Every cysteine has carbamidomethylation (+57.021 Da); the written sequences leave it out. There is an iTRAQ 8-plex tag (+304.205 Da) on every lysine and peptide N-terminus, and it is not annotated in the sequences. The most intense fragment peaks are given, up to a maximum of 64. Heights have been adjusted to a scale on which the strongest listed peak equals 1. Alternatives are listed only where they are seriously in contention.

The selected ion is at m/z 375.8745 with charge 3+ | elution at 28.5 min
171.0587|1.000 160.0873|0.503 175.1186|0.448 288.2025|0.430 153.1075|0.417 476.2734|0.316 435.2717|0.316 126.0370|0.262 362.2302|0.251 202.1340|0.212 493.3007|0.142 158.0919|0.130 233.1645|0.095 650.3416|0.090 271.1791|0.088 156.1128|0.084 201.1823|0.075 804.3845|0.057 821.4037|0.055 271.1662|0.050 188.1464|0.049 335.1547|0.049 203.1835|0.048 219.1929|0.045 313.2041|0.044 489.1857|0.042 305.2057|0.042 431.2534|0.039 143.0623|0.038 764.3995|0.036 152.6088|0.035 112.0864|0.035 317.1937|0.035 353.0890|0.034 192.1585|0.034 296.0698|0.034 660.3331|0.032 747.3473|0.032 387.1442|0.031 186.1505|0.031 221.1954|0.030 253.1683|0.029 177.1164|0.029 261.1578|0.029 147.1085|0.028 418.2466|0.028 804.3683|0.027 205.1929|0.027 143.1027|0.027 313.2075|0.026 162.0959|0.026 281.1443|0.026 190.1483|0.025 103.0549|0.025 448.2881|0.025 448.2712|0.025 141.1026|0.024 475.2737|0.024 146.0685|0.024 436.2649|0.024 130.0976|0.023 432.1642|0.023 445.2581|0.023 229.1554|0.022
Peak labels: 175.1186 y1, 476.2734 b3, 362.2302 b1, 158.0919 y1-NH3, 650.3416 b5, 764.3995 y8, 112.0864 immonium R-NH3, 448.2881 a3
Proposed peptide: GGGSSTLSR - probable, 85%; or GGGSSTSLR - outside chance, 5%
Modifications: only the fixed ones | Molecular formula: C38[13C]7H80N15[15N]O17 | Theoretical neutral mass: 1124.6093 Da | Error: -6.7 ppm | Intensity explained: 21% | Protein: Unconventional myosin-X (Myo10, F8VQB6) | Location: 1227-1235 | Protein's organism: Mus musculus | Residues the ladder does not order: T6-S8

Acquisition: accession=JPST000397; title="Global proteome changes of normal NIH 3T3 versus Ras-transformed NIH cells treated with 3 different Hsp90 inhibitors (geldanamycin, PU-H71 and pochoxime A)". The origin of the sample is Mus musculus. Cell pellets after 24 h inhibitor or DMSO treatment; tryptic digestion, iTRAQ 8-plex labelling, peptide fractionation, LC-MS/MS on TripleTOF 5600, quantification with ProteinPilot. Proteolytic enzyme: trypsin. Instrument for these spectra: TripleTOF 5600.